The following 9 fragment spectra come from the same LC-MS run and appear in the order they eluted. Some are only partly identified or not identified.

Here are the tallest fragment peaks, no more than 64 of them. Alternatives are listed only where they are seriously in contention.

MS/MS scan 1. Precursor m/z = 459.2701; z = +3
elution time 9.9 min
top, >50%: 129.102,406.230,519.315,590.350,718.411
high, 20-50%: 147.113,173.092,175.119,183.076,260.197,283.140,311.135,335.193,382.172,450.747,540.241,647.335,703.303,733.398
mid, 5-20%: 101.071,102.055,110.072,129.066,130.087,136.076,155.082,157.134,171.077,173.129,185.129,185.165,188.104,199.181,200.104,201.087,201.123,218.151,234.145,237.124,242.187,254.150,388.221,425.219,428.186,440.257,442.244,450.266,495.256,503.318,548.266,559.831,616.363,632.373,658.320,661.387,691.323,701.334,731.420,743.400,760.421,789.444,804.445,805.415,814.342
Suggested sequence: GSLNHLTHQLKK [65%]
Observed mass: 1374.788 Da
Labelled peaks:
  101.071 immonium Q
  110.072 immonium H
  129.102 y1-H2O
  130.087 y1-NH3
  147.113 y1
  440.257 y11+++
  559.831 y9++
  616.363 y10++
Likely co-fragmented peptide: EAGAALATSK, 2+, precursor 459.75. Ions: b2 201.087, y2 234.145, y3 335.193, y4 406.230, y5 519.315, y6 590.350, y7 661.387, y8 718.411, y9 789.444

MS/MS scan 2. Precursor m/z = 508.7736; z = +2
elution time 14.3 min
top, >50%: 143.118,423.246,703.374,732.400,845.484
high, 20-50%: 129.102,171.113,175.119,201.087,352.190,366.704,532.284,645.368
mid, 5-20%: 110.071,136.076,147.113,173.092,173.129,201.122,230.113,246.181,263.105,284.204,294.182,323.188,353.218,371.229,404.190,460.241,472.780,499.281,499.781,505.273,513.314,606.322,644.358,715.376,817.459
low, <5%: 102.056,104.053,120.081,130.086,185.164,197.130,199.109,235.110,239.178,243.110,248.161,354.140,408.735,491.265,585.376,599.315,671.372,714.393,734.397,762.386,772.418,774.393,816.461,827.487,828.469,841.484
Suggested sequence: AEIPTSGSVR [99%]
Molecular formula: C42H73N13O16
Monoisotopic mass: 1015.5298 Da
Protein match: RNA helicase (Celly_0324, F0RHQ0)
Observed mass: 1015.533 Da
Labelled peaks:
  102.056 immonium E
  173.092 a2
  175.119 y1
  201.087 b2
  352.190 y7++
  408.735 y8++
  505.273 y5
  606.322 y6
  703.374 y7
  816.461 y8
Likely co-fragmented peptide: AVISLKNDR, 2+, precursor 508.30. Ions: b2 171.113, b4 371.229, y3 404.190, y4 532.284, y5 645.368, y6 732.400, b8 841.484, y7 845.484

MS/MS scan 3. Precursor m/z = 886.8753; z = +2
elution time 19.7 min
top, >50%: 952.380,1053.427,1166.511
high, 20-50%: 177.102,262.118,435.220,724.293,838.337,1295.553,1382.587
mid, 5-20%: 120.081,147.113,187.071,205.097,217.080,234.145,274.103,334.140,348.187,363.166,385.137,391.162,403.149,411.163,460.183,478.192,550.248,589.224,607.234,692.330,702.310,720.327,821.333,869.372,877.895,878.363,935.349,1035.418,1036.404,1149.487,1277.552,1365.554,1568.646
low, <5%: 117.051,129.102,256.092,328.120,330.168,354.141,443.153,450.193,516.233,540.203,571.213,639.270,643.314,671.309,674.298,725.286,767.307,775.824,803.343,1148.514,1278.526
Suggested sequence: GFGESELTNNC[+71.0371]DSNSK [90%]
Protein match: OmpA/MotB domain protein (Celly_0087, F0RFW2)
Observed mass: 1771.736 Da
Labelled peaks:
  120.081 immonium F
  129.102 y1-H2O
  147.113 y1
  177.102 a2
  187.071 int. GE
  205.097 b2
  217.080 int. ES
  234.145 y2
  256.092 int. GES-H2O
  262.118 b3
  274.103 int. GES
  330.168 int. SEL
  334.140 int. FGE
  348.187 y3
  363.166 a4
  391.162 b4
  403.149 int. GESE
  435.220 y4
  460.183 b5-H2O
  478.192 b5
  550.248 y5
  589.224 b6-H2O
  607.234 b6
  639.270 y11-H2O++
  692.330 a7
  702.310 b7-H2O
  720.327 b7
  724.293 y6
  775.824 y14-H2O++
  838.337 y7
  878.363 p-NH3++
  935.349 y8-NH3
  952.380 y8
  1035.418 y9-H2O
  1036.404 y9-NH3
  1053.427 y9
  1149.487 y10-NH3
  1166.511 y10
  1277.552 y11-H2O
  1278.526 y11-NH3
  1295.553 y11
  1365.554 y12-NH3
  1382.587 y12
  1568.646 y14

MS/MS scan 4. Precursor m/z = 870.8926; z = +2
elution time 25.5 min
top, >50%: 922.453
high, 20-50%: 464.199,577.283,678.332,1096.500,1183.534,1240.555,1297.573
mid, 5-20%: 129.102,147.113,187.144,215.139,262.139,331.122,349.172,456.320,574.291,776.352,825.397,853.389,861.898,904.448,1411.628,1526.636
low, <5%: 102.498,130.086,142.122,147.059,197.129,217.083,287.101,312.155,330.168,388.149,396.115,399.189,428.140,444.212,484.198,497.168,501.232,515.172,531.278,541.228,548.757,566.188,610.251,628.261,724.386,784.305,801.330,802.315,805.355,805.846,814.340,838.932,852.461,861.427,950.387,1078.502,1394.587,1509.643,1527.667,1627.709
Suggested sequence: ITDNGGSC[+71.0371]PFTIDSDK [90%]
Protein match: Ig-like domain-containing protein (Celly_1322, F0RHA8)
Observed mass: 1739.771 Da
Labelled peaks:
  129.102 y1-H2O
  130.086 y1-NH3
  147.113 y1
  187.144 a2
  197.129 b2-H2O
  215.139 b2
  217.083 int. TD
  262.139 y2
  287.101 int. DNG
  312.155 b3-H2O
  330.168 b3
  349.172 y3
  388.149 int. TDNG
  444.212 b4
  464.199 y4
  484.198 b5-NH3
  501.232 b5
  541.228 b6-NH3
  548.757 y9++
  574.291 int. PFTID
  577.283 y5
  628.261 b7-NH3
  678.332 y6
  801.330 b8-H2O
  802.315 b8-NH3
  805.355 y15-H2O++
  805.846 y15-NH3++
  814.340 y15++
  825.397 y7
  861.898 p-H2O++
  904.448 y8-H2O
  922.453 y8
  1078.502 y9-H2O
  1096.500 y9
  1183.534 y10
  1240.555 y11
  1297.573 y12
  1394.587 y13-NH3
  1411.628 y13
  1526.636 y14
  1627.709 y15

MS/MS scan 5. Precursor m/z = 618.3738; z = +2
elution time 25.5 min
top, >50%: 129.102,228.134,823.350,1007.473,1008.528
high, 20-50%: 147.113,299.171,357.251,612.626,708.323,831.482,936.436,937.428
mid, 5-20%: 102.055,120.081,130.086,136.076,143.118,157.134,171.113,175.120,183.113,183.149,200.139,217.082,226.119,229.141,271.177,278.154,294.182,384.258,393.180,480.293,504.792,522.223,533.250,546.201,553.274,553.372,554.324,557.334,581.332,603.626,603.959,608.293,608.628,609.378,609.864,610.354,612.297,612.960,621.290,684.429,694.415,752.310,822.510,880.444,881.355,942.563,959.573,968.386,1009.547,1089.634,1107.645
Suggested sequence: KVADKLSSLFK [99%]
Molecular formula: C57H98N14O16
Monoisotopic mass: 1234.7285 Da
Protein match: Chaperone protein HtpG (Celly_0492, F0R9Z8)
Observed mass: 1234.733 Da
Labelled peaks:
  120.081 immonium F
  129.102 y1-H2O
  130.086 y1-NH3
  147.113 y1
  294.182 y2
  504.792 y9++
  554.324 y10++
  581.332 y5
  609.864 p-NH3++
  694.415 y6
  822.510 y7
  942.563 b9
  1089.634 b10
  1107.645 y10
Likely co-fragmented peptide: AGVAIDSVEDMK, 2+, precursor 617.80. Ions: b3 228.134, y2 278.154, b4 299.171, y3 393.180, y4 522.223, y5 621.290, y6 708.323, y7 823.350, y8 936.436, y9 1007.473

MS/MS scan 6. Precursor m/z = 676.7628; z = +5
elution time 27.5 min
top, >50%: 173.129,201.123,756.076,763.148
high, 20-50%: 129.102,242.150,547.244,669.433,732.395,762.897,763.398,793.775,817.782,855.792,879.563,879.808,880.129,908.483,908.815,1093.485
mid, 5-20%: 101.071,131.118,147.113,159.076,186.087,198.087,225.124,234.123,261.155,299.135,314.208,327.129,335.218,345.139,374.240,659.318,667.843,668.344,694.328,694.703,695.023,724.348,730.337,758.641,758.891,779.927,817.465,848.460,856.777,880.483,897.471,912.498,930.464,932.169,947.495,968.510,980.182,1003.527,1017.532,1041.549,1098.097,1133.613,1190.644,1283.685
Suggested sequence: SIIQGSASADAIALEEKHGAHNYHPLPVVLNK [99%]
Molecular formula: C150H239N43O46
Monoisotopic mass: 3378.7684 Da
Protein match: ornithine aminotransferase (Celly_0230, F0RH27)
Observed mass: 3378.778 Da
Labelled peaks:
  101.071 immonium Q
  129.102 y1-H2O
  147.113 y1
  159.076 int. SA
  173.129 a2
  186.087 int. QG
  201.123 b2
  242.150 int. IQ
  261.155 y2
  314.208 b3
  335.218 y6++
  345.139 int. ASAD
  374.240 y3
  669.433 y6
  694.703 y18+++
  732.395 y19+++
  756.076 y20+++
  779.927 y14++
  793.775 y21+++
  848.460 y15++
  855.792 y23+++
  879.563 y8
  908.483 y25+++
  908.815 y25+++ 13C
  912.498 y16++
  930.464 b10
  932.169 y26+++
  968.510 y17-NH3++
  980.182 y28+++
  1041.549 y18++
  1098.097 y19++
  1133.613 y20++

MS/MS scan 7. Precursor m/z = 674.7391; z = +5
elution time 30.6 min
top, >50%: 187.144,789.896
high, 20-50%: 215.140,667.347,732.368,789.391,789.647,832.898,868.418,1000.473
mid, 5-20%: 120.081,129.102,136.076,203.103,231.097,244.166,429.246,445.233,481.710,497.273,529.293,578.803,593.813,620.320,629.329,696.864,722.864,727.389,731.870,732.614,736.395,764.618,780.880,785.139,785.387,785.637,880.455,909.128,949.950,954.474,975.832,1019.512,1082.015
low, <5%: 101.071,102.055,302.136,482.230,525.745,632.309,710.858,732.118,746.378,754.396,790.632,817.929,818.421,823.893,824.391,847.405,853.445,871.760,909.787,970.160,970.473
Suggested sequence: TITEAELKAHLYTYASDEFEGRETGKPGQK [90%]
Molecular formula: C148H229N39O51
Monoisotopic mass: 3368.6525 Da
Protein match: Peptidase M28 (Celly_3141, F0RE03)
Observed mass: 3368.659 Da
Labelled peaks:
  101.071 immonium Q
  102.055 immonium E
  120.081 immonium F
  129.102 y1-H2O
  136.076 immonium Y
  187.144 a2
  203.103 int. TE-CO
  215.140 b2
  231.097 int. TE
  302.136 int. TEA
  429.246 y4
  445.233 b4
  529.293 y10++
  593.813 y11++
  667.347 y12++
  722.864 y13-H2O++
  727.389 b13-H2O++
  731.870 y13++
  732.368 y13++ 13C
  736.395 b13++
  789.391 y14++
  817.929 b14++
  823.893 y15-H2O++
  824.391 y15-NH3++
  832.898 y15++
  853.445 b15++
  868.418 y16++
  909.128 y24+++
  949.950 y17++
  954.474 b17++
  1000.473 y18++
  1082.015 y19++

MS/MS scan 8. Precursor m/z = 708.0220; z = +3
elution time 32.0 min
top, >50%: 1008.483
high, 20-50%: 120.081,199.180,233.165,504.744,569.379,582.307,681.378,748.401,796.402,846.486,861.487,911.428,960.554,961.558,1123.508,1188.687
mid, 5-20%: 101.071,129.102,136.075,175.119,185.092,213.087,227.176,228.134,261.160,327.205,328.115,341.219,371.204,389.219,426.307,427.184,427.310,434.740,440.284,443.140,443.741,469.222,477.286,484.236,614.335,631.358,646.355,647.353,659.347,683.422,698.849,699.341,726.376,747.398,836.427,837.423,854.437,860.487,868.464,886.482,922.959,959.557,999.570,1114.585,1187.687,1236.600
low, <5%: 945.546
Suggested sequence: FLQKNPGTIDPDDVIYMR [90%]
Molecular formula: C95H148N24O29S
Monoisotopic mass: 2121.0565 Da
Protein match: Putative outer membrane protein probably involved in nutrient binding protein (Celly_0670, F0RBA2)
Observed mass: 2121.044 Da
Labelled peaks:
  101.071 immonium Q
  120.081 immonium F
  136.075 immonium Y
  175.119 y1
  185.092 int. DP-CO
  213.087 int. DP
  233.165 a2
  261.160 b2
  328.115 int. DPD
  371.204 b3-H2O
  389.219 b3
  427.184 int. PDDV
  434.740 b8-H2O++
  443.140 int. DPDD
  443.741 b8++
  469.222 y3
  504.744 y8++
  582.307 y4
  614.335 b5-NH3
  631.358 b5
  681.378 y5
  796.402 y6
  868.464 b8-H2O
  886.482 b8
  911.428 y7
  922.959 y16-NH3++
  999.570 b9
  1008.483 y8
  1114.585 b10
  1123.508 y9
  1236.600 y10
Likely co-fragmented peptide: LIGGIVLTGGGSQLK, 2+, precursor 706.93. Ions: b2 227.176, b4 341.219, y7 646.355, y8 747.398, y9 860.487, y10 959.557

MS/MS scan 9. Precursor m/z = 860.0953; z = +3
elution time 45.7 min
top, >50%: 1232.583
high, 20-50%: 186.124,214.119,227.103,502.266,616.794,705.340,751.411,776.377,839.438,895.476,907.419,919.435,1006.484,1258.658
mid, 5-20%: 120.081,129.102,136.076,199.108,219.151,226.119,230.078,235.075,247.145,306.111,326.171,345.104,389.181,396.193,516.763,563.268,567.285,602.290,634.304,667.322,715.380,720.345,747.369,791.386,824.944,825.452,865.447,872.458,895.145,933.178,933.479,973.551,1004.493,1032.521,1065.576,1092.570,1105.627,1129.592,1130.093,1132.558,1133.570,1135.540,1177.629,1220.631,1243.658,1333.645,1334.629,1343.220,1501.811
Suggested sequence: NVPQYISMAQLTPEVMAAAEESAK [99%]
Molecular formula: C111H180N28O38S2
Monoisotopic mass: 2577.2455 Da
Protein match: Elongation factor Ts (tsf, F0RC27)
Observed mass: 2577.264 Da
Labelled peaks:
  129.102 y1-H2O
  136.076 immonium Y
  186.124 a2
  199.108 int. TP
  214.119 b2
  226.119 int. PQ
  227.103 int. PE
  326.171 int. PEV
  389.181 int. PQY
  502.266 int. PQYI
  563.268 y5
  602.290 b5
  616.794 y12++
  634.304 y6
  667.322 y13++
  705.340 y7
  715.380 b6
  776.377 y8
  907.419 y9
  1004.493 b9
  1006.484 y10
  1132.558 b10
  1135.540 y11
  1232.583 y12
  1333.645 y13

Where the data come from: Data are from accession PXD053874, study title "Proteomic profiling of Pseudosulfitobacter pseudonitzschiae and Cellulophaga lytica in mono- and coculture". Species listed for the study: Cellulophaga lytica and Pseudosulfitobacter pseudonitzschiae. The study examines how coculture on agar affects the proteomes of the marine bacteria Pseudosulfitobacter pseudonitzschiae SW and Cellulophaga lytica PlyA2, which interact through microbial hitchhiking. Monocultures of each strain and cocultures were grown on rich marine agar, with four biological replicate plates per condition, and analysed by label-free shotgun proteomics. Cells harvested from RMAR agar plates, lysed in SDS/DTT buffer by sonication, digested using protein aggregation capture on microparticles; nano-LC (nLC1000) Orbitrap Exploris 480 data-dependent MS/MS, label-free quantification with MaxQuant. Sample conditions: material: cells from agar colonies; medium: RMAR agar (1.2% agar). Peptides were produced with trypsin as the protease. MS instrument: Orbitrap Exploris 480 | fragmentation: HCD.